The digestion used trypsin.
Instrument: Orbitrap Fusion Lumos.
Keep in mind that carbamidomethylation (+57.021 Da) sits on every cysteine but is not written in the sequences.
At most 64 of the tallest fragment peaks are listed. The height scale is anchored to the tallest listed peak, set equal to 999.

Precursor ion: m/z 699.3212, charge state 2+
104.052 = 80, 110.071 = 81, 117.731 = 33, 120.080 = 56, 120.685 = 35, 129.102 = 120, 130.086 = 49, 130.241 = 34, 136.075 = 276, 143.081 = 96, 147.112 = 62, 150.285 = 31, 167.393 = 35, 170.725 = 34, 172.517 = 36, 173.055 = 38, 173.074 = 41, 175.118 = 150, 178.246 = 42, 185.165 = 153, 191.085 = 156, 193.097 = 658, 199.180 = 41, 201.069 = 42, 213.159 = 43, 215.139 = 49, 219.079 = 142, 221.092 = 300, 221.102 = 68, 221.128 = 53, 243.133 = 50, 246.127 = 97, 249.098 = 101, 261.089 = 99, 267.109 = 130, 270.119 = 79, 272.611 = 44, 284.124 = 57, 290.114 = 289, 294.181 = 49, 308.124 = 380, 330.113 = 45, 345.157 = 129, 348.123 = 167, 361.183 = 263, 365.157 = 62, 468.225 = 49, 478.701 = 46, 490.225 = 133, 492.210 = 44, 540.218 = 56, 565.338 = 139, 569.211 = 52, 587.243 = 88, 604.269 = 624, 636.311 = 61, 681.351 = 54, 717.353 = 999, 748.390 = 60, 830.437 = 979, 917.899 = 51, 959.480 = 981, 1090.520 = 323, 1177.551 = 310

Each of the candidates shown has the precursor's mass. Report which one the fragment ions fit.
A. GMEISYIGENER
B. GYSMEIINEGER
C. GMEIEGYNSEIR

Choice B (GYSMEIINEGER).

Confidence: confident
Fragment ions:
* 175.118 = y1+
* 361.183 = y3+
* 490.225 = y4+
* 604.269 = y5+
* 717.353 = y6+
* 830.437 = y7+
* 959.480 = y8+
* 1090.520 = y9+
* 1177.551 = y10+
* 221.092 = b2+
* 308.124 = b3+
* 587.243 = y5-NH3+
* 290.114 = b3-H2O+
* 193.097 = a2+
* 191.085 = internal SM-CO
* 201.069 = internal SM-H2O
* 215.139 = internal EI-CO
* 219.079 = internal SM
* 243.133 = internal EI
* 261.089 = internal ME
* 330.113 = internal SME-H2O
* 348.123 = internal SME
* 104.052 = imm. M
* 136.075 = imm. Y